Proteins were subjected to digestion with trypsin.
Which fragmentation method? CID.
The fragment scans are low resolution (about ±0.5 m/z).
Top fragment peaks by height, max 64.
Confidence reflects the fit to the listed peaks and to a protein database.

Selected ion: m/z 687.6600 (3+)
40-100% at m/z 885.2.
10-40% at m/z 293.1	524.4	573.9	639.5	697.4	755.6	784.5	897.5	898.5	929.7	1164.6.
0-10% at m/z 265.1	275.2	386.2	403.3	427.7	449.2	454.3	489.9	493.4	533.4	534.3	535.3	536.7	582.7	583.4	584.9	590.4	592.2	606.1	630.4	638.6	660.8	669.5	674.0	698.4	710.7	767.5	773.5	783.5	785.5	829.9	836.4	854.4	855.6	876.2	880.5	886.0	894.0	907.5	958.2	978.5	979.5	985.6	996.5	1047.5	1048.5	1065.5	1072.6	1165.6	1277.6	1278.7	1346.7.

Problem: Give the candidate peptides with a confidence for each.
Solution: YEPSDPFAASVISYMQAGK (confidence 99%)

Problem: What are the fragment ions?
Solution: 885.2: y(17)²⁺ | 897.5: y(8) | 573.9: b(11)-H2O²⁺ | 784.5: y(7) | 639.5: b(12)²⁺ | 929.7: b(17)²⁺ | 755.6: b(14)-H2O²⁺ | 898.5: y(8) iso1 | 697.4: y(6) | 293.1: b(2) | 1164.6: b(11) | 524.4: b(10)-H2O²⁺ | 534.3: y(5) | 1047.5: b(10)-H2O | 785.5: y(7) iso1 | 876.2: y(17)-H2O²⁺ | 894.0: b(16)²⁺ | 265.1: a(2) | 1165.6: b(11) iso1 | 1048.5: b(10)-H2O iso1 | 829.9: b(15)²⁺ | 907.5: b(8) | 698.4: y(6) iso1 | 592.2: b(5) | 403.3: y(4) | 836.4: b(7) | 880.5: y(8)-NH3 | 1065.5: b(10) | 1277.6: b(12) | 535.3: y(5) iso1 | 630.4: b(12)-H2O²⁺ | 386.2: y(4)-NH3 | 1346.7: b(13)-H2O | 996.5: y(9) | 1278.7: b(12) iso1